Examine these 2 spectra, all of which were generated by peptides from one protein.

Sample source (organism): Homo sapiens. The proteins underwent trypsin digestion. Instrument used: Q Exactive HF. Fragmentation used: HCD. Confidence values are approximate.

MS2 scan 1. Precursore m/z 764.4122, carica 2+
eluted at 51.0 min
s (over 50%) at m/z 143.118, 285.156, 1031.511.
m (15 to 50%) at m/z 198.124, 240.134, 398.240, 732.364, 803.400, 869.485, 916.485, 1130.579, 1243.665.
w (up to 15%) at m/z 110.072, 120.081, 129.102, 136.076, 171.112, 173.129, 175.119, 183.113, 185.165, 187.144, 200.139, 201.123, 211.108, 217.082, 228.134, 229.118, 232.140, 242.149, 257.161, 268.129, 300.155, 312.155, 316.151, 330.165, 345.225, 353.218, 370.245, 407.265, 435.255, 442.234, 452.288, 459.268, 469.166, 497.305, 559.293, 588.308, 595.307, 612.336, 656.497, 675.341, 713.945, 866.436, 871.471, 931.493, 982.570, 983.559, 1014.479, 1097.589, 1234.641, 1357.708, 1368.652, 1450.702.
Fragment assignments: {"y(1)": 175.119, "y(2)": 232.140, "y(3)": 345.225, "y(4)": 459.268, "y(5)": 588.308, "y(6)": 675.341, "y(7)": 732.364, "y(8)": 803.400, "y(9)": 916.485, "y(10)": 1031.511, "y(11)": 1130.579, "y(12)": 1243.665, "y(13)": 1357.708, "b(1)": 171.112, "b(2)": 285.156, "b(3)": 398.240, "b(4)": 497.305, "b(5)": 612.336, "y(10)-NH3": 1014.479, "b(2)-NH3": 268.129, "b(5)-NH3": 595.307, "a(1)": 143.118, "a(2)": 257.161, "a(3)": 370.245, "NL-CO internal": 200.139, "DL-CO internal": 201.123, "SE internal": 217.082, "NL internal": 228.134, "DL internal": 229.118, "LAG internal": 242.149, "DLA internal": 300.155}
Ranked matches:
  (cam)-LNLVDLAGSENIGR - 85%

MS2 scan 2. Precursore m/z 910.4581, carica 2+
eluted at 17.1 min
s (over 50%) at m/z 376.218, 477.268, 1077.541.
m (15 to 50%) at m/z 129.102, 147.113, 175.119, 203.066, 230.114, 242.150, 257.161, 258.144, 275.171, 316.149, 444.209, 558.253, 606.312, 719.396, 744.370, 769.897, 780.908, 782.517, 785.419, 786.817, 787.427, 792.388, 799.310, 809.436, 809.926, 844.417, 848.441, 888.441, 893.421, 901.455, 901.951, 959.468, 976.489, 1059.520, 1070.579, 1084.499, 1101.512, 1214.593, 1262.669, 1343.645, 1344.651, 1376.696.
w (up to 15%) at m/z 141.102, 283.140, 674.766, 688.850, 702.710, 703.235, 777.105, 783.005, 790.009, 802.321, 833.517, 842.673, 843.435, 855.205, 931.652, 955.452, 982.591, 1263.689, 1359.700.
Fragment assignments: {"y(1)": 147.113, "y(2)": 275.171, "y(3)": 376.218, "y(4)": 477.268, "y(5)": 606.312, "y(6)": 719.396, "y(7)": 848.441, "y(8)": 976.489, "y(9)": 1077.541, "y(10)": 1262.669, "y(11)": 1376.696, "y(11)^2": 688.850, "y(13)^2": 809.436, "b(2)": 203.066, "b(3)": 316.149, "b(4)": 444.209, "b(5)": 558.253, "b(7)": 844.417, "b(9)": 1101.512, "b(10)": 1214.593, "b(11)": 1343.645, "y(1)-H2O": 129.102, "y(2)-H2O": 257.161, "y(2)-NH3": 258.144, "y(8)-NH3": 959.468, "y(9)-H2O": 1059.520, "y(11)-NH3": 1359.700, "y(12)-NH3^2": 744.370, "b(8)-NH3": 955.452, "b(9)-NH3": 1084.499, "precursor-H2O^2": 901.455, "precursor-NH3^2": 901.951, "TQ internal": 230.114, "LQ internal": 242.150, "b(11) M+1": 1344.651}
Ranked matches:
  SDLQNK(cam)TQELETTQK - 90%

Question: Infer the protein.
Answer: Kinesin-like protein KIF11 (KIF11, P52732).

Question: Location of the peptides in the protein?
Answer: LNLVDLAGSENIGR (261-274), SDLQNKTQELETTQK (452-466).

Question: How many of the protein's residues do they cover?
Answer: That is 29 of 1056 residues, so 3%.